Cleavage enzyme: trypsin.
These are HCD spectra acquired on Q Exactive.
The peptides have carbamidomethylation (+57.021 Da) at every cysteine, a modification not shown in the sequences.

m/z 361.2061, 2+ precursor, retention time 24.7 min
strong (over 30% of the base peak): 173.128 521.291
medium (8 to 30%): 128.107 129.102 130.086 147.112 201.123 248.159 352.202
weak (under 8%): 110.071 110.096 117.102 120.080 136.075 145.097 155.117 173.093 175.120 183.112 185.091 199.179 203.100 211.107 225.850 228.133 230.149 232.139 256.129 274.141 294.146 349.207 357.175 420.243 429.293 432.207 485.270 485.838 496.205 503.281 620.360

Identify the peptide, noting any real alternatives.
1) TVTATTK, probability 99%

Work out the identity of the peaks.
173.13 a2 | 521.29 y5 | 201.12 b2 | 129.10 y1-H2O | 147.11 y1 | 352.20 parent-H2O(2+) | 130.09 y1-NH3 | 248.16 y2 | 145.10 internal TA-CO | 349.21 y3 | 173.09 internal TA | 230.15 y2-H2O | 420.24 y4 | 185.09 internal TT-H2O | 256.13 internal TAT-H2O | 503.28 y5-H2O | 620.36 y6 | 274.14 internal TAT | 183.11 b2-H2O | 203.10 internal TT

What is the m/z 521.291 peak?
Peak at m/z 521.291, assigned y5: the last 5 residues (TATTK), charge 1+.

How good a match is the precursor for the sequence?
The theoretical value, m/z 361.2082, yields a relative error of -5.7 ppm.

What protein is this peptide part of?
RuvB-like 2 (RUVBL2, Q9Y230), residues 3 to 9.